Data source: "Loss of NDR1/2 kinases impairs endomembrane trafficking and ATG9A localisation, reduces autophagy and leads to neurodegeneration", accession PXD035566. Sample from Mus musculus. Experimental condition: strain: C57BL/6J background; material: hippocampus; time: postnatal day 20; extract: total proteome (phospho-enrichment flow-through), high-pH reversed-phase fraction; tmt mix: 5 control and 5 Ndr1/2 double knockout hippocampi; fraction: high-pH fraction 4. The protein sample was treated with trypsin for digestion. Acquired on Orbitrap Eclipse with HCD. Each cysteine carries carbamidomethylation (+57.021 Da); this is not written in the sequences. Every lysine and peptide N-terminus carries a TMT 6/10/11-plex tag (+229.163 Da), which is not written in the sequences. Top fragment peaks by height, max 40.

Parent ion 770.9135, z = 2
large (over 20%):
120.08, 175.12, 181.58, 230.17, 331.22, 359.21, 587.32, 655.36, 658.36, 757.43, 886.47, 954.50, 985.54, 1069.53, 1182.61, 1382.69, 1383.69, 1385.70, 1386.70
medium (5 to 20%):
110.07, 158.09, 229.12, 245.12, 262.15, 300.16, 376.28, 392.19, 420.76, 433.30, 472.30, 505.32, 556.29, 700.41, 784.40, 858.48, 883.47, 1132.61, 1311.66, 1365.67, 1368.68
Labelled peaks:
175.12	y1 +R
262.15	y2 +S
556.29	y4 +FF
655.36	y5 +V
784.40	y6 +E
883.47	y7 +V
954.50	y8 +A
1069.53	y9 +D
1182.61	y10 +L
359.21	b1 +E
472.30	b2 +L
587.32	b3 +D
658.36	b4 +A
757.43	b5 +V
886.47	b6 +E
985.54	b7 +V
1132.61	b8 +F
158.09	y1-NH3
245.12	y2-NH3
392.19	y3-NH3
331.22	a1
858.48	a6
229.12	LD internal
300.16	LDA internal
120.08	imm. F
230.17	tag ion
Best hit: ELDAVEVFFSR
Confidence: 99%
Alternatives: none found
Modified residues: only the fixed ones; Formula: C68[13C]4H110N15[15N]O21; Monoisotopic mass: 1539.8136 Da; Intensity explained: 77%; Cleavages seen: 10 of 10; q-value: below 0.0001; Source protein: Alpha/beta hydrolase domain-containing protein 17C (Abhd17c, Q8VCV1); Observed mass: 1539.812 Da